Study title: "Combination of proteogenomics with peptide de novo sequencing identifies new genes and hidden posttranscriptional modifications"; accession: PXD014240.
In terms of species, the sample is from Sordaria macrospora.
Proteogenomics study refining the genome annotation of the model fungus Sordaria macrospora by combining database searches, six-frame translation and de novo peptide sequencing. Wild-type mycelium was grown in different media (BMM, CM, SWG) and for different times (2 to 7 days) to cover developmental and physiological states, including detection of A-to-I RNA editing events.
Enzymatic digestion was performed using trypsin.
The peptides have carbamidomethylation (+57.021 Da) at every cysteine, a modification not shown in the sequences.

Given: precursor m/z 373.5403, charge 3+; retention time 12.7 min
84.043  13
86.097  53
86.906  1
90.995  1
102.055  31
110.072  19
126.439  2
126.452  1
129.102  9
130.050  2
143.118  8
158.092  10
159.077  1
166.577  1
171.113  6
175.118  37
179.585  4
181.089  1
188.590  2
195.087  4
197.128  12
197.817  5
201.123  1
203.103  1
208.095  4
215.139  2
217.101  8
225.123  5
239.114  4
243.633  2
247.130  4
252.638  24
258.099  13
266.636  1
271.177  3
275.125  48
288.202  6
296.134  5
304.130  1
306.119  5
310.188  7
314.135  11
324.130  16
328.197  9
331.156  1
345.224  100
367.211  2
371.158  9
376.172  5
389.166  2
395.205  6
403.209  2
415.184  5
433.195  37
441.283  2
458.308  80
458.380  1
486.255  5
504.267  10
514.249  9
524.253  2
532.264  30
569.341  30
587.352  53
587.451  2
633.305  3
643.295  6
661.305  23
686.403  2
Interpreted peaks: 175.118 y1, 288.202 y2, 345.224 y3, 458.308 y4, 587.352 y5, 275.125 b2, 376.172 b3, 188.590 b3^2+, 433.195 b4, 217.101 b4^2+, 532.264 b5, 266.636 b5^2+, 661.305 b6, 331.156 b6^2+, 158.092 y1-NH3, 271.177 y2-NH3, 328.197 y3-NH3, 441.283 y4-NH3, 569.341 y5-H2O, 179.585 b3-H2O^2+, 415.184 b4-H2O, 208.095 b4-H2O^2+, 514.249 b5-H2O, 643.295 b6-H2O, 247.130 a2, 504.267 a5, 633.305 a6, 143.118 internal LG-CO, 159.077 internal TG, 171.113 internal LG, 239.114 internal HT, 296.134 internal HTG, 395.205 internal HTGV, 86.097 immonium L/I, 102.055 immonium E, 110.072 immonium H
Best hit: HHTGVELGLR
Chance of being right: 99%
Mods: none; Precursor mass error: -0.2 ppm; Explained intensity: 80%; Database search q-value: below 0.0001; Taxon: Sordaria macrospora; Precursor neutral mass: 1117.599 Da; Order not shown by the fragments: none